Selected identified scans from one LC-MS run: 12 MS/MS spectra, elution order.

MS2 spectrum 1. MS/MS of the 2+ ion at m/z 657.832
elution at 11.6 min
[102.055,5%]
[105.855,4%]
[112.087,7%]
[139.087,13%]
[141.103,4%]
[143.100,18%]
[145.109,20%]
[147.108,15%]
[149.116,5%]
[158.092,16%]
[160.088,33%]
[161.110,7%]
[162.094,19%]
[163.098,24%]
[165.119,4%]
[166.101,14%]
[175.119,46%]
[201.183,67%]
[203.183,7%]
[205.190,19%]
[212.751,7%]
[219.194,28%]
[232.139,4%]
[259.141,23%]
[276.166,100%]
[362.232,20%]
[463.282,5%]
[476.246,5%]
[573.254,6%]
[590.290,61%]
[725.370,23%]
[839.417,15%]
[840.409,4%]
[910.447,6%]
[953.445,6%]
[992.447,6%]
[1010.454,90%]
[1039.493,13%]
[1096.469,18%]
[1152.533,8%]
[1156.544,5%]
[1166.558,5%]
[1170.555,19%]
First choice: [iTRAQ8plex]-GTFDNAETR, 99%
Calculated mass: 1313.6518 Da | Explained intensity: 43%
Peak annotations: 276.166 y2, 590.290 y5, 175.119 y1, 259.141 y2-NH3, 725.370 b4, 362.232 b1, 158.092 y1-NH3, 839.417 b5, 1039.493 b7, 112.087 imm R-NH3, 953.445 y8, 910.447 b6, 573.254 y5-NH3, 102.055 imm E, 463.282 b2, 476.246 y4

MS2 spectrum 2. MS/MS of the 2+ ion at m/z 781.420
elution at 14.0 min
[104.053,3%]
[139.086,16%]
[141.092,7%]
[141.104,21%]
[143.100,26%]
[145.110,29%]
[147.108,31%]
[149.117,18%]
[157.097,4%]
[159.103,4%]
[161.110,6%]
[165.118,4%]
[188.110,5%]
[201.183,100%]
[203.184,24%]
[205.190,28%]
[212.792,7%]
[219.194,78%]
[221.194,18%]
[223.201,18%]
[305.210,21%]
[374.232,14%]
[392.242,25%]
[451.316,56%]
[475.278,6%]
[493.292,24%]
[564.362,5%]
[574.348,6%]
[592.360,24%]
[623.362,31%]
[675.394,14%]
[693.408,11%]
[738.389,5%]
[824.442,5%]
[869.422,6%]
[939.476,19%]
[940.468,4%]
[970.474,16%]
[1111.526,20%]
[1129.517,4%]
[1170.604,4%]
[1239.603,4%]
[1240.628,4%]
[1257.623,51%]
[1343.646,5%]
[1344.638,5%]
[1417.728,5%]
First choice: [iTRAQ8plex]-STVTMDGDK[iTRAQ8plex], 99%
Calculated mass: 1560.8279 Da | Explained intensity: 36%
Peak annotations: 451.316 y1, 623.362 y3, 392.242 b1, 592.360 b3, 493.292 b2, 305.210 tag ion, 1111.526 b8, 939.476 b6, 970.474 y6, 675.394 b4-H2O, 693.408 b4, 475.278 b2-H2O, 574.348 b3-H2O, 869.422 y5, 564.362 a3, 738.389 y4, 824.442 b5, 1170.604 y8, 104.053 imm M

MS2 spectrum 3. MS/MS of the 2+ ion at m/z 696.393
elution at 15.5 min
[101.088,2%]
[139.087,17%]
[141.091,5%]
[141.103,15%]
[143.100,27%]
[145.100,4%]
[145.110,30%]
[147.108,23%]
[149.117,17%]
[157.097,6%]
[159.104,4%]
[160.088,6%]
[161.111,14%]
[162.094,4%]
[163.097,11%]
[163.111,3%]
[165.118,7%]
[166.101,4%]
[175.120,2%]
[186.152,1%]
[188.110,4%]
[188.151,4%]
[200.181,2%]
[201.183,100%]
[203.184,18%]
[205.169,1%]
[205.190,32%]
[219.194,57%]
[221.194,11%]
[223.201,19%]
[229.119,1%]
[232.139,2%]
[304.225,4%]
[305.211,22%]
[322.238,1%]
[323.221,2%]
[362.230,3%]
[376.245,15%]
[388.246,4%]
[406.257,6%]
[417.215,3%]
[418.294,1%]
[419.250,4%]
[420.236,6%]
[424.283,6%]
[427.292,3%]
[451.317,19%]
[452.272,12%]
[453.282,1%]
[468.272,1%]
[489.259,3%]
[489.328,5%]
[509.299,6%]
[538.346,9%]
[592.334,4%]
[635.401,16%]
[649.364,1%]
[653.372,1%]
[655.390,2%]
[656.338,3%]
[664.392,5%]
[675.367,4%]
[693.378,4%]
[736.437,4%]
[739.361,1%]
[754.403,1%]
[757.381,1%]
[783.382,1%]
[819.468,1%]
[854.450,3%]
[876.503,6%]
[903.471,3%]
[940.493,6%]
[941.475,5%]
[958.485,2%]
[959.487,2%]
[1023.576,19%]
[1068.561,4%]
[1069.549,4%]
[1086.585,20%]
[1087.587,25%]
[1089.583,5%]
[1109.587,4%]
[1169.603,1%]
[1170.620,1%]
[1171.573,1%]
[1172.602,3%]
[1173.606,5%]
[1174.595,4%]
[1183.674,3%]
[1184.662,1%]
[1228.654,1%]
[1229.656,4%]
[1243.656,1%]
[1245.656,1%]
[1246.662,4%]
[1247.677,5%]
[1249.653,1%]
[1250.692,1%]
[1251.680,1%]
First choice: [iTRAQ8plex]-FGM[Oxidation]TPSK[iTRAQ8plex], 90%
Calculated mass: 1390.7740 Da | Explained intensity: 17%
Peak annotations: 305.211 tag ion, 451.317 y1, 635.401 y3, 452.272 b1, 538.346 y2, 940.493 y6, 424.283 a1, 509.299 b2, 876.503 y6-CH4SO, 664.392 precursor-CH4SO++, 941.475 b6, 592.334 b3-CH4SO, 736.437 y4, 693.378 b4-CH4SO, 854.450 b5, 656.338 b3, 757.381 b4, 739.361 b4-H2O

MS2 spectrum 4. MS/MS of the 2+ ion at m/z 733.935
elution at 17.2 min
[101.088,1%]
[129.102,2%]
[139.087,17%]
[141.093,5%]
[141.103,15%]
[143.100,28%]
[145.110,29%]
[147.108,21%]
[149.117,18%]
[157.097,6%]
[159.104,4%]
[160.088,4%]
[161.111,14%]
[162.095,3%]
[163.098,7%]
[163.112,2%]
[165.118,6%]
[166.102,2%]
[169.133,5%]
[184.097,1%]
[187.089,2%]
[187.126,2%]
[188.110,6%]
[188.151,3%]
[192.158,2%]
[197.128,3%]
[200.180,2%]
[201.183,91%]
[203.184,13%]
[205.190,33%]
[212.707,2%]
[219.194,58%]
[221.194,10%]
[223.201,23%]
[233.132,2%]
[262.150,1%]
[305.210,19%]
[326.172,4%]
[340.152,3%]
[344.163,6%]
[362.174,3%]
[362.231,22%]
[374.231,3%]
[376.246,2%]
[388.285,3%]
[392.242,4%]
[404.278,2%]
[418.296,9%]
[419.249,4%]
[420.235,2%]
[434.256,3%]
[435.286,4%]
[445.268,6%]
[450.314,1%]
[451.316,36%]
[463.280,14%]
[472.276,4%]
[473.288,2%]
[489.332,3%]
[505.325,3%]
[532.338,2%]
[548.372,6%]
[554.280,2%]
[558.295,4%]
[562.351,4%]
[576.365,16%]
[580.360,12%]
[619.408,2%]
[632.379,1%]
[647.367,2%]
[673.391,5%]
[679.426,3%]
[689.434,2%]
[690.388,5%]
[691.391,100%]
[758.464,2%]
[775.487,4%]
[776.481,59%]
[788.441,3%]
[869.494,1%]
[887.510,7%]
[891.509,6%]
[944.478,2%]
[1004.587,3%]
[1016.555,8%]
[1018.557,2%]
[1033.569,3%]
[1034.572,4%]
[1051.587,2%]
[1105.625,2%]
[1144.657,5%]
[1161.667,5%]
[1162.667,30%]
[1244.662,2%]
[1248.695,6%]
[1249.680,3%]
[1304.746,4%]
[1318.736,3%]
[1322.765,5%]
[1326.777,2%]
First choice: [iTRAQ8plex]-GTLDPVEK[iTRAQ8plex], 99%
Calculated mass: 1465.8602 Da | Explained intensity: 36%
Peak annotations: 691.391 b4, 776.481 y4, 451.316 y1, 362.231 b1, 305.210 tag ion, 576.365 b3, 463.280 b2, 580.360 y2, 1016.555 b7, 887.510 b6, 445.268 b2-H2O, 548.372 a3, 891.509 y5, 562.351 y2-H2O, 326.172 internal-LDP, 435.286 a2, 1004.587 y6, 679.426 y3, 788.441 b5, 758.464 y4-H2O, 1105.625 y7, 869.494 b6-H2O

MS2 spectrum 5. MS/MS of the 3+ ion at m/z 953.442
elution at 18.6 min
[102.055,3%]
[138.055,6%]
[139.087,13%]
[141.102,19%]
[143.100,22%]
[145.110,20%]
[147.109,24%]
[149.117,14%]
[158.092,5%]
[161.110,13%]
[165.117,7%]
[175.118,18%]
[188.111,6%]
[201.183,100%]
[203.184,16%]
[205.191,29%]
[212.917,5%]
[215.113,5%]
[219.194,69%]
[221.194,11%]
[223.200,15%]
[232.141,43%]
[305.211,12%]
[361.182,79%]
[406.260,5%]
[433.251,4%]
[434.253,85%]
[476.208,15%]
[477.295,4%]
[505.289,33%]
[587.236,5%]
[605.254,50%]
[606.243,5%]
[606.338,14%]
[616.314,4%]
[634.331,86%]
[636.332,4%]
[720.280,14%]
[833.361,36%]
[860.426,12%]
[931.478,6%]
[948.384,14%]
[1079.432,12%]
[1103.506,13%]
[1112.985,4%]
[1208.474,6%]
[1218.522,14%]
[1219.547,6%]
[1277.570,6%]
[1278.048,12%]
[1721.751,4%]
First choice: [iTRAQ8plex]-EAEPEAGDDK[iTRAQ8plex]EMDLDEDEGR, 99%
Calculated mass: 2857.3021 Da | Explained intensity: 58%
Peak annotations: 634.331 b3, 434.253 b1, 361.182 y3, 605.254 y5, 232.141 y2, 833.361 y7, 505.289 b2, 175.118 y1, 476.208 y4, 720.280 y6, 606.338 a3, 948.384 y8, 1218.522 b9, 1103.506 b8, 305.211 tag ion, 860.426 b5, 1079.432 y9, 931.478 b6, 1208.474 y10, 406.260 a1, 587.236 y5-H2O, 158.092 y1-NH3, 215.113 y2-NH3, 1112.985 y17++, 477.295 a2, 616.314 b3-H2O, 102.055 imm E

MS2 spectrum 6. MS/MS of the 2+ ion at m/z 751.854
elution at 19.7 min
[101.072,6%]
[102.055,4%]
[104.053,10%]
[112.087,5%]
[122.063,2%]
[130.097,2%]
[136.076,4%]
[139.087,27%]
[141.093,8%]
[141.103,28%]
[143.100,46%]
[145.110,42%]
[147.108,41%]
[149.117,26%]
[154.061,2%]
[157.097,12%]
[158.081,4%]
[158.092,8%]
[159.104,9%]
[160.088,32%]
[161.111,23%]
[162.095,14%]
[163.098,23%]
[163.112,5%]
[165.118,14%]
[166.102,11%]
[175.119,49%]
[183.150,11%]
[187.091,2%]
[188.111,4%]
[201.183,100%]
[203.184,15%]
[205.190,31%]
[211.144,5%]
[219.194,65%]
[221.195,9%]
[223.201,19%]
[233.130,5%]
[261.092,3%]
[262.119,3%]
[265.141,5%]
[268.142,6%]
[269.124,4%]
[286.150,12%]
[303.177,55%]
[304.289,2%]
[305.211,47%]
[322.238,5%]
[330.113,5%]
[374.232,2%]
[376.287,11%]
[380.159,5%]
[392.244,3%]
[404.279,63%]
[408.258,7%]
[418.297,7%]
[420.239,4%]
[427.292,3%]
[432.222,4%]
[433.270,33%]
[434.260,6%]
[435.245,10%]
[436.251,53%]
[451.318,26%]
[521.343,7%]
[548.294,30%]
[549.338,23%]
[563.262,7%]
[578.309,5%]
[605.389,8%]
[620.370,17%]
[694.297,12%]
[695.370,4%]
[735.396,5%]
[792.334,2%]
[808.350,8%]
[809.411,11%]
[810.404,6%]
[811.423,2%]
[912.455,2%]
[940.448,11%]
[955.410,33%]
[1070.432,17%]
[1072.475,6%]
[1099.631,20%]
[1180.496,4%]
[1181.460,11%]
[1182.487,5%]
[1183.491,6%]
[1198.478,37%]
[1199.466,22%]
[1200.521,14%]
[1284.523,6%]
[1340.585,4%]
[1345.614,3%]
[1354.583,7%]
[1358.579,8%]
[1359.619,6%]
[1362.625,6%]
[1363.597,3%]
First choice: [iTRAQ8plex]-QDFNMMEQR, 99%
Calculated mass: 1501.6960 Da | Explained intensity: 26%
Peak annotations: 303.177 y2, 175.119 y1, 305.211 tag ion, 433.270 b1, 955.410 y7, 548.294 b2, 1070.432 y8, 1200.521 b7, 286.150 y2-NH3, 694.297 y5, 940.448 b5, 809.411 b4, 104.053 imm M, 158.092 y1-NH3, 808.350 y6, 563.262 y4, 1183.491 b7-NH3, 101.072 imm Q, 112.087 imm R-NH3, 695.370 b3, 432.222 y3, 102.055 imm E, 912.455 a5

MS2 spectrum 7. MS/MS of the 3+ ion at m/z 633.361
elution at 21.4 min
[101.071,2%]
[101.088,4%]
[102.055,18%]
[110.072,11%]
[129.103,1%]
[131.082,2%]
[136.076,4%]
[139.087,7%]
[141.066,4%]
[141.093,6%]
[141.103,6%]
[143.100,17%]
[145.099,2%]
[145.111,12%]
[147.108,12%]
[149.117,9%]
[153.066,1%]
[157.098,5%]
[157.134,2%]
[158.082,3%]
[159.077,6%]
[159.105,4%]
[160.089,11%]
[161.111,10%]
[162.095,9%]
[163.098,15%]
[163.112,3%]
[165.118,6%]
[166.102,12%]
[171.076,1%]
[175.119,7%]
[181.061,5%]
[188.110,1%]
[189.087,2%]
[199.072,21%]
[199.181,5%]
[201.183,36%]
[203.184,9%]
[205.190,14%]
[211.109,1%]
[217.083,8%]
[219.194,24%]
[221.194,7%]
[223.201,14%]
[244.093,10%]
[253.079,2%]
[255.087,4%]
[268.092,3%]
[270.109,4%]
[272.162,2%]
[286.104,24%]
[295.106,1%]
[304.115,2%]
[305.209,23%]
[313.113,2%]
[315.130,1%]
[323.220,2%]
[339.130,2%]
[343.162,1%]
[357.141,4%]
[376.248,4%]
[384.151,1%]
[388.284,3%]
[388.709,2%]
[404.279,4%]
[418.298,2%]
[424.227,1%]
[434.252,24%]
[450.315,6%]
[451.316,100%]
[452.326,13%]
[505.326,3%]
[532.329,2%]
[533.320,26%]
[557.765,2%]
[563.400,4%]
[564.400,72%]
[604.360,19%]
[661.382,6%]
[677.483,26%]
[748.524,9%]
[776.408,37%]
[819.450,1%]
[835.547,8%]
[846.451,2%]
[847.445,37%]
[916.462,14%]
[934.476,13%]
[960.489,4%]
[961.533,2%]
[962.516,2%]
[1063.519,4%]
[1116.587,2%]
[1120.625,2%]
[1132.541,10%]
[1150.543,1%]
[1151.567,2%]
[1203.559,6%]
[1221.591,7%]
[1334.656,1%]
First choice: [iTRAQ8plex]-EVAGDASESALLK[iTRAQ8plex], 99%
Calculated mass: 1897.0618 Da | Explained intensity: 59%
Peak annotations: 451.316 y1, 564.400 y2, 776.408 b5, 847.445 b6, 677.483 y3, 533.320 b2, 286.104 internal-SES-H2O, 434.252 b1, 305.209 tag ion, 199.072 internal-SE-H2O, 604.360 b3, 102.055 imm E, 916.462 b7-H2O, 934.476 b7, 1132.541 b9-H2O, 244.093 internal-AGD, 748.524 y4, 217.083 internal-SE, 835.547 y5, 1221.591 b10, 661.382 b4, 159.077 internal-AS, 1203.559 b10-H2O, 1063.519 b8, 141.066 internal-AS-H2O, 505.326 a2, 272.162 internal-SAL, 131.082 internal-AS-CO, 189.087 internal-SE-CO, 304.115 internal-SES, 1150.543 b9, 819.450 a6, 315.130 internal-AGDA, 1334.656 b11, 343.162 internal-VAGD

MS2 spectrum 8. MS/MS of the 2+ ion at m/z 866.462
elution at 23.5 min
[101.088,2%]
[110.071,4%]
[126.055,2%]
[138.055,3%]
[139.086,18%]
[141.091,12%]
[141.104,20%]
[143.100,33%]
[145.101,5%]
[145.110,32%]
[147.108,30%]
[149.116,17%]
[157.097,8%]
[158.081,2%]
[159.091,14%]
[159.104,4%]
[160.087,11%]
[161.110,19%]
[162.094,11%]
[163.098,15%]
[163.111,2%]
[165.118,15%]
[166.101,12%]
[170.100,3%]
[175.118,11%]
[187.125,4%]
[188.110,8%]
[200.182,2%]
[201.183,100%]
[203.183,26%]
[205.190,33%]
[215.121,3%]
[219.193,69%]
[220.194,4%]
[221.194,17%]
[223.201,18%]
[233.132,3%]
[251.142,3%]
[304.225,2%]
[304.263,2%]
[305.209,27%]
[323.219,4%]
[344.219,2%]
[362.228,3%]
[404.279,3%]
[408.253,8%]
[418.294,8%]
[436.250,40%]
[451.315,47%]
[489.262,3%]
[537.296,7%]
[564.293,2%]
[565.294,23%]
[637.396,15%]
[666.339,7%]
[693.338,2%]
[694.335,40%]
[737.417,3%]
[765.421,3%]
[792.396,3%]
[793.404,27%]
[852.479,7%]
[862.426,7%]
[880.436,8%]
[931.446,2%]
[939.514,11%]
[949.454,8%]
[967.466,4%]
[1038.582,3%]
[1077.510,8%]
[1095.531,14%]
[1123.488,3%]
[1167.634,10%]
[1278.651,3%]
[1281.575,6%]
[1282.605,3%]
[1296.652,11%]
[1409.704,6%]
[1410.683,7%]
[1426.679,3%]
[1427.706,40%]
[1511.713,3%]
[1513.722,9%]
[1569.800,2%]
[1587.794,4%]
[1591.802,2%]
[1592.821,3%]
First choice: [iTRAQ8plex]-MEEVSSQWK[iTRAQ8plex], 99%
Calculated mass: 1730.9123 Da | Explained intensity: 33%
Peak annotations: 451.315 y1, 436.250 b1, 694.335 b3, 793.404 b4, 305.209 tag ion, 565.294 b2, 637.396 y2, 159.091 imm W, 1095.531 b7, 939.514 y5, 1296.652 y8, 1167.634 y7, 1077.510 b7-H2O, 880.436 b5, 408.253 a1, 949.454 b6-H2O, 852.479 y4, 666.339 a3, 862.426 b5-H2O, 537.296 a2, 967.466 b6, 1038.582 y6, 1278.651 y8-H2O

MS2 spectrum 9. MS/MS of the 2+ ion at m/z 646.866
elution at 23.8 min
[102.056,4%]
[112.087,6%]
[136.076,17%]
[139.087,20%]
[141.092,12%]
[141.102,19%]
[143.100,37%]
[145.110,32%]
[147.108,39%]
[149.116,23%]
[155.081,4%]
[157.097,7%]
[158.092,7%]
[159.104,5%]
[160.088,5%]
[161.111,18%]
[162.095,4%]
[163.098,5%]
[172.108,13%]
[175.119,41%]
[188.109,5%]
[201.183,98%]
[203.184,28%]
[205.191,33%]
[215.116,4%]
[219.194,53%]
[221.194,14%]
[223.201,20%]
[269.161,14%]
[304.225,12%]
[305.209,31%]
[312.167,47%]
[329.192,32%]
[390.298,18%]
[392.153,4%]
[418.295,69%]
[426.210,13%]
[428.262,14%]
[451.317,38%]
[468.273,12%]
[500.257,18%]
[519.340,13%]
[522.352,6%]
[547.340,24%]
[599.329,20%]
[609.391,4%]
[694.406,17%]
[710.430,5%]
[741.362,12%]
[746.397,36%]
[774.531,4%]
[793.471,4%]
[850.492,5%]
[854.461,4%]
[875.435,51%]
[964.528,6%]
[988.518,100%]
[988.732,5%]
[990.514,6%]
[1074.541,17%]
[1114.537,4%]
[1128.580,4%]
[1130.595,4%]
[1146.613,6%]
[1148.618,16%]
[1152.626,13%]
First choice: [iTRAQ8plex]-LEFVGNPGR, 99%
Calculated mass: 1291.7191 Da | Explained intensity: 36%
Peak annotations: 418.295 b1, 875.435 y8, 312.167 y3-NH3, 175.119 y1, 746.397 y7, 329.192 y3, 305.209 tag ion, 547.340 b2, 599.329 y6, 500.257 y5, 390.298 a1, 694.406 b3, 519.340 a2, 426.210 y4-NH3, 158.092 y1-NH3, 112.087 imm R-NH3, 964.528 b6, 850.492 b5, 793.471 b4, 215.116 y2-NH3, 102.056 imm E

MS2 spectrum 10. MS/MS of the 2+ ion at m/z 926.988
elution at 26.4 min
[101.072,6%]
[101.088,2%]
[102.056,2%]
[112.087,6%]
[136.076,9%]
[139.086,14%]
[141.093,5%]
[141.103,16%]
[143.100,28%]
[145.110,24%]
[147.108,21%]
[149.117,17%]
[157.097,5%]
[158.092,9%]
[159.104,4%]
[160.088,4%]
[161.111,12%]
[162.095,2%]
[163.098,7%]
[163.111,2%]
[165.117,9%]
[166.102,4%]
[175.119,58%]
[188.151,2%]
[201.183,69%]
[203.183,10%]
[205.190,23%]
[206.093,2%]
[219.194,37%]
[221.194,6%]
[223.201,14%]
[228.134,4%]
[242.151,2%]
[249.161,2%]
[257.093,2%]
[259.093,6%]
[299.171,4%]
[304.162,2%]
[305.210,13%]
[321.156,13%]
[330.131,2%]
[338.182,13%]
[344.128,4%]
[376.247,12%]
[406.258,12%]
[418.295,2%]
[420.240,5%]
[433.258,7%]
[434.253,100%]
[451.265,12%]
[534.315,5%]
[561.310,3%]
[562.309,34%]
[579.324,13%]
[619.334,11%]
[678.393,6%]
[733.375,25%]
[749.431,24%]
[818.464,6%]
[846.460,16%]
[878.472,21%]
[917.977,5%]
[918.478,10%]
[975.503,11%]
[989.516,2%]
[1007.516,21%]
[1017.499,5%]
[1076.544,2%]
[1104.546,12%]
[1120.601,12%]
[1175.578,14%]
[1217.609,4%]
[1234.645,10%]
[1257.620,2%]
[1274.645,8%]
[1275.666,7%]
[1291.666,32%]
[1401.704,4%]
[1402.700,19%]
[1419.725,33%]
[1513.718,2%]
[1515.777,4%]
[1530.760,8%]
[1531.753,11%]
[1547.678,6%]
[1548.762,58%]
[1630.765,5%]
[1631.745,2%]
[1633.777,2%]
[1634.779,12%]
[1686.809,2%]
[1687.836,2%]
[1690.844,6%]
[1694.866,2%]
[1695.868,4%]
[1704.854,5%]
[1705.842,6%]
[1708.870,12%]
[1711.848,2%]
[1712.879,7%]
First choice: [iTRAQ8plex]-EQGNIEEAVQLYR, 99%
Calculated mass: 1851.9633 Da | Explained intensity: 55%
Peak annotations: 434.253 b1, 175.119 y1, 562.309 b2, 1419.725 y12, 1291.666 y11, 733.375 b4, 749.431 y6, 878.472 y7, 1007.516 y8, 1402.700 b10, 846.460 b5, 1175.578 b8, 305.210 tag ion, 321.156 y2-NH3, 338.182 y2, 579.324 y4, 1104.546 b7, 1120.601 y9, 406.258 a1, 451.265 y3, 975.503 b6, 619.334 b3, 918.478 precursor-NH3++, 1234.645 y10, 136.076 imm Y, 158.092 y1-NH3, 1274.645 b9, 433.258 y3-H2O, 678.393 y5, 101.072 imm Q, 112.087 imm R-NH3, 818.464 a5, 259.093 internal-EE, 917.977 precursor-H2O++, 534.315 a2, 228.134 internal-NI, 1515.777 b11, 1401.704 y12-H2O, 299.171 internal-AVQ, 1217.609 y10-NH3, 561.310 y4-H2O, 1076.544 a7, 102.056 imm E, 1257.620 b9-NH3, 242.151 internal-QL, 989.516 y8-H2O, 330.131 internal-EEA

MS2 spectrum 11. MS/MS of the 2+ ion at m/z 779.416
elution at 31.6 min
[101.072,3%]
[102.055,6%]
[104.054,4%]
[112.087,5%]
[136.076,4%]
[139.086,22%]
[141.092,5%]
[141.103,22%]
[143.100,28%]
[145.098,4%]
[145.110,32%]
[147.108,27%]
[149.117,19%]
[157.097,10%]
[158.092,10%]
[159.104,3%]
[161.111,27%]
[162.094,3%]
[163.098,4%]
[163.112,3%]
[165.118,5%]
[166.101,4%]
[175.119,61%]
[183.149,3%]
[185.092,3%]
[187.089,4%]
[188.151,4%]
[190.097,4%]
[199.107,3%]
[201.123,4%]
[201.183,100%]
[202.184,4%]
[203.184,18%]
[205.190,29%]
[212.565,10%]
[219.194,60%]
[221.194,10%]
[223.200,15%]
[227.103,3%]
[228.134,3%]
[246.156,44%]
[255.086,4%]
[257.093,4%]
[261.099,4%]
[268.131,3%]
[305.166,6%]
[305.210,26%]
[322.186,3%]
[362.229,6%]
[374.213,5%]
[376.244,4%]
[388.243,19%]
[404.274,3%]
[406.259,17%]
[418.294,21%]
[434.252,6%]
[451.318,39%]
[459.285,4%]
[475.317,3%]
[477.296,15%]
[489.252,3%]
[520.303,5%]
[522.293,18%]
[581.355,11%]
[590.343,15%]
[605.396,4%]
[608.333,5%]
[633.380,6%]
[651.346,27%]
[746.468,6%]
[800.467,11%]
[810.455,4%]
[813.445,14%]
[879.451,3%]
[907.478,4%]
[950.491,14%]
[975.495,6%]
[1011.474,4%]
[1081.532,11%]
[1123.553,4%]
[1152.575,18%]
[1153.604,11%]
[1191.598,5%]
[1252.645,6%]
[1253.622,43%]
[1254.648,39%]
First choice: [iTRAQ8plex]-TAMALDESLFR, 99%
Calculated mass: 1556.8175 Da | Explained intensity: 23%
Peak annotations: 175.119 y1, 651.346 y5, 305.210 tag ion, 1152.575 y10, 522.293 y4, 406.259 b1, 477.296 b2, 950.491 y8, 1081.532 y9, 158.092 y1-NH3, 305.166 y2-NH3, 102.055 imm E, 112.087 imm R-NH3, 608.333 b3, 459.285 b2-H2O, 1123.553 b8, 907.478 b6, 104.054 imm M, 322.186 y2, 879.451 y7

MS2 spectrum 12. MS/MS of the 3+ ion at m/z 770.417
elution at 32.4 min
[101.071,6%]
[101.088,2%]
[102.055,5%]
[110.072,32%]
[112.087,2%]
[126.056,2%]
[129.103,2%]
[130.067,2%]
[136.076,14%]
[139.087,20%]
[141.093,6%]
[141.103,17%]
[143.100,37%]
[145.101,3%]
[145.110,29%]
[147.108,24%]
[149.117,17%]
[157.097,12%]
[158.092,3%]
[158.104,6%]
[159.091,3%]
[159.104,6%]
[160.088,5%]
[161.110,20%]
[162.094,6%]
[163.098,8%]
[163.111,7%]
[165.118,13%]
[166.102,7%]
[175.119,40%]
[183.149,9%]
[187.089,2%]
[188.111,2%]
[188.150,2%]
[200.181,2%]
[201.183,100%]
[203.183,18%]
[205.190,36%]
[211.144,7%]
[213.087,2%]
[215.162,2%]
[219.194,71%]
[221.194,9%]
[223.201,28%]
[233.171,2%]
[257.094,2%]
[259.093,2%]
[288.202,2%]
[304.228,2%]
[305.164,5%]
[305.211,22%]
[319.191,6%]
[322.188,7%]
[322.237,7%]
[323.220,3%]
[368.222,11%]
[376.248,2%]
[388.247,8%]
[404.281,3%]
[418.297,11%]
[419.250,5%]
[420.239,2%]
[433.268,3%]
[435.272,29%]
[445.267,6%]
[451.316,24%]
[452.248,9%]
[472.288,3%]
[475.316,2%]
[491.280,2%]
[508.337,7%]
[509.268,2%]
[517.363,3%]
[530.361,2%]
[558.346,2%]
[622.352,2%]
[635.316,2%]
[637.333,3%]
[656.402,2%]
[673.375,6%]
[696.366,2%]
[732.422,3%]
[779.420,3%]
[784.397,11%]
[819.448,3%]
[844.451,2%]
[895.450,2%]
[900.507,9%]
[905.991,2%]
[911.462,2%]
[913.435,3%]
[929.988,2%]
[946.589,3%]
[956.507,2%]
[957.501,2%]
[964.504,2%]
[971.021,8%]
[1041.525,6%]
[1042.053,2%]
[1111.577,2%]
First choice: [iTRAQ8plex]-M[Oxidation]GIGGLDK[iTRAQ8plex]EFSDIFR, 90%
Calculated mass: 2308.2347 Da | Explained intensity: 17%
Peak annotations: 175.119 y1, 435.272 y3, 305.211 tag ion, 784.397 y6, 452.248 b1, 900.507 b7-CH4SO, 322.188 y2, 673.375 y8++, 102.055 imm E, 305.164 y2-NH3, 158.092 y1-NH3, 913.435 y7, 637.333 y5, 509.268 b2, 844.451 y12++, 622.352 b3, 112.087 imm R-NH3, 964.504 b7

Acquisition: Sample from Acanthochromis polyacanthus. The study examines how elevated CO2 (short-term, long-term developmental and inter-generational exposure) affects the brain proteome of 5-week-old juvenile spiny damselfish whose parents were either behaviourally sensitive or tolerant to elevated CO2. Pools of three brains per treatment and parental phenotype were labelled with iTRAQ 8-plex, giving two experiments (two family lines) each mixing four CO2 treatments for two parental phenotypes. The sample: material: whole brain; time: juvenile, 5 weeks old; extract: protein, tryptic peptides, SCX fractionated; mixed channels: control and elevated CO2 (short-term, long-term, inter-generational) for sensitive and tolerant parental phenotypes. Peptides were generated by digestion with trypsin. Mass spectrometer used: Q Exactive HF.